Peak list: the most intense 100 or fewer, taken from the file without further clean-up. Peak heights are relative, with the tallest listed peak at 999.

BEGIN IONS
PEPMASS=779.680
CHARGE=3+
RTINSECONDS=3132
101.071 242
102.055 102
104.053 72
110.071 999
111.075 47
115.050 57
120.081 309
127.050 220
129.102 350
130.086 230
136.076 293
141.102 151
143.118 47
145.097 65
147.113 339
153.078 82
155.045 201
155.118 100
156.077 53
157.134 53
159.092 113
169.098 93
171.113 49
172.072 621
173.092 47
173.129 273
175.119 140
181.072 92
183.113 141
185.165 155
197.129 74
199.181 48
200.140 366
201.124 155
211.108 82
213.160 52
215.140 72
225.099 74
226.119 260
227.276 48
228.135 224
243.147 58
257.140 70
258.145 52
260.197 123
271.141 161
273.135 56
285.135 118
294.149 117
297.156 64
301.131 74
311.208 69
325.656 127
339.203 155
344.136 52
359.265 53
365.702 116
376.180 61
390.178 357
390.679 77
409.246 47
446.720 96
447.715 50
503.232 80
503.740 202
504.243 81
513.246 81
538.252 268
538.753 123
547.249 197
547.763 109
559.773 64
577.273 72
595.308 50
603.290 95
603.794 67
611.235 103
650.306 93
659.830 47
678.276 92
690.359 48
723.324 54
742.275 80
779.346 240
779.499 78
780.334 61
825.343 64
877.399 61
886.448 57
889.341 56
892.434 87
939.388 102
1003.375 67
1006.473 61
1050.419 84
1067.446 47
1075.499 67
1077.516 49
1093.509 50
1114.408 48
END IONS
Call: HFIDHEINSIQNFMSDDM[Oxidation]K (confidence 0.99)
Bond coverage: 12 of 18
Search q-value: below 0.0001
Precursor neutral mass: 2336.018 Da
Order taken from the database: H1-F2, I3-D4, I10-N12, S15-D17
What each peak is:
  101.07 imm. Q
  102.06 imm. E
  104.05 imm. M
  110.07 imm. H
  111.08 imm. H M+1
  120.08 imm. F
  129.10 y1-H2O
  130.09 y1-NH3
  147.11 y1
  257.14 a2
  285.14 b2
  294.15 y2
  325.66 b5^2
  390.18 b6^2
  390.68 b6^2 M+1
  446.72 b7^2
  503.74 b8^2
  504.24 b8^2 M+1
  513.25 b4
  538.25 b9-H2O^2
  538.75 b9-H2O^2 M+1
  611.24 y5
  650.31 b5
  678.28 y6-CH4SO
  742.28 y6
  825.34 y7-CH4SO
  889.34 y7
  892.43 b7
  939.39 y8-CH4SO
  1006.47 b8
  1067.45 y9-CH4SO
  1075.50 b9-H2O
  1093.51 b9

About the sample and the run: Digested with trypsin. The experiment used HCD for fragmentation.